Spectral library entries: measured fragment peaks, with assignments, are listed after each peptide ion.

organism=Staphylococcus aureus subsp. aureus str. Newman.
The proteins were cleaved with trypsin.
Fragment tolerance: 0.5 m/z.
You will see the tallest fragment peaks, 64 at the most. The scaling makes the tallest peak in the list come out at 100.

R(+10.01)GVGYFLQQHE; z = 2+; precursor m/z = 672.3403
(221.13 4)
(239.07 2)
(248.11 3)
(249.07 9)
(267.10 5) [y2-18]
(285.15 21) [y2]
(286.13 2)
(377.29 2)
(378.12 2)
(388.44 2)
(395.17 5) [y3-18]
(396.12 9) [y3-17]
(402.09 5)
(413.32 4) [y3]
(466.41 3)
(506.09 4)
(515.42 4) [a5]
(521.04 4)
(523.31 8) [y4-18]
(524.25 10) [y4-17]
(541.34 5) [y4]
(543.32 10) [b5]
(576.18 12)
(576.91 22)
(584.96 50)
(590.00 18)
(598.94 67) [b10^2]
(600.29 11)
(607.96 32)
(649.48 13)
(654.24 25) [y5]
(655.04 26)
(663.21 75) [prec-18^2]
(663.94 58)
(690.48 16) [b6]
(717.46 2)
(775.50 8) [a7]
(776.54 3)
(784.58 2)
(785.47 4) [b7-18]
(801.37 8) [y6]
(802.50 6)
(803.53 31) [b7]
(804.45 9) [b7 isotope]
(866.26 3)
(867.55 2)
(875.33 2)
(877.87 2)
(903.58 6) [a8]
(904.56 3)
(913.66 3) [b8-18]
(930.87 8)
(931.57 54) [b8]
(932.54 16) [b8 isotope]
(948.64 2)
(1021.51 3) [y8]
(1031.69 9) [a9]
(1032.63 3)
(1041.60 7) [b9-18]
(1042.61 4)
(1058.67 7)
(1059.61 100) [b9]
(1060.59 34) [b9 isotope]
(1177.66 3) [y10]
P(correct): 0.99

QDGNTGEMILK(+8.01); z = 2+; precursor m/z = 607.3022
(268.22 3) [y2]
(281.11 2)
(299.16 1)
(381.37 1) [y3]
(398.21 1)
(457.72 1)
(476.75 1)
(481.15 2)
(499.34 8) [b5-17]
(512.40 3) [y4]
(514.98 2)
(567.97 1)
(581.01 6)
(585.73 1)
(589.70 31)
(590.36 13)
(595.25 2)
(598.34 100) [prec-18^2]
(641.47 1)
(684.23 1)
(685.40 2)
(697.49 1)
(698.48 11) [y6]
(772.66 6)
(799.55 6) [y7]
(816.39 2)
(913.64 1)
(914.58 7)
(915.59 4)
(928.61 1)
(929.48 3) [b9-17]
(970.53 6) [y9]
(997.67 1)
(998.62 7)
(999.59 1)
(1024.55 1)
(1028.68 2)
(1042.69 1)
P(correct): 0.99

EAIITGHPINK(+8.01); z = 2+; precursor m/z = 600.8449
(183.13 1) [b2-18]
(185.12 2)
(201.12 5) [b2]
(234.12 6)
(235.08 2)
(262.04 10)
(268.14 8)
(269.23 3) [y2]
(296.14 3) [b3-18]
(314.12 8) [b3]
(332.47 2)
(333.15 25)
(334.25 3)
(339.23 6)
(382.35 2) [y3]
(387.31 2)
(399.32 3) [a4]
(415.34 2)
(427.29 4) [b4]
(444.29 10) [y8^2]
(446.23 4)
(479.35 25) [y4]
(492.16 5)
(500.75 18) [y9^2]
(508.17 4)
(510.31 7) [b5-18]
(556.25 11)
(565.45 4)
(568.26 4)
(582.46 19)
(583.45 16)
(591.78 100) [prec-18^2]
(592.41 7)
(616.49 4) [y5]
(648.46 2)
(659.61 3)
(666.38 2)
(672.44 3)
(673.44 26) [y6]
(676.47 3)
(694.48 4)
(704.39 7) [b7-18]
(722.36 15) [b7]
(723.46 2) [b7 isotope]
(756.38 4) [y7-18]
(757.57 2) [y7-18 isotope]
(773.56 5)
(774.49 47) [y7]
(775.72 2)
(799.78 3)
(824.21 5)
(826.65 1)
(832.73 1)
(843.63 2)
(886.69 2)
(887.59 27) [y8]
(888.55 2) [y8 isotope]
(914.46 4) [b9-18]
(932.69 4) [b9]
(1000.73 4) [y9]
(1006.51 2)
(1028.70 2)
(1046.69 4) [b10]
(1064.61 2)
P(correct): 0.99

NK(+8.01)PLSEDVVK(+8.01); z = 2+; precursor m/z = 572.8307
(192.10 1)
(206.12 2)
(216.15 2)
(217.08 7)
(233.10 4) [b2-18]
(234.09 9) [b2-17]
(251.12 5) [b2]
(353.29 2) [y3]
(447.71 4) [y8^2]
(468.31 1) [y4]
(473.35 1)
(515.72 4) [y9^2]
(520.74 3)
(537.39 3)
(554.43 6)
(555.39 8)
(561.19 2)
(563.64 12) [prec-18^2]
(564.36 15)
(684.37 3) [y6]
(740.46 1)
(790.15 1)
(791.17 1)
(792.46 3) [b7]
(797.51 2)
(829.48 2)
(891.51 2) [b8]
(893.57 8)
(894.54 100) [y8]
(895.48 4) [y8 isotope]
(990.69 3) [b9]
P(correct): 0.99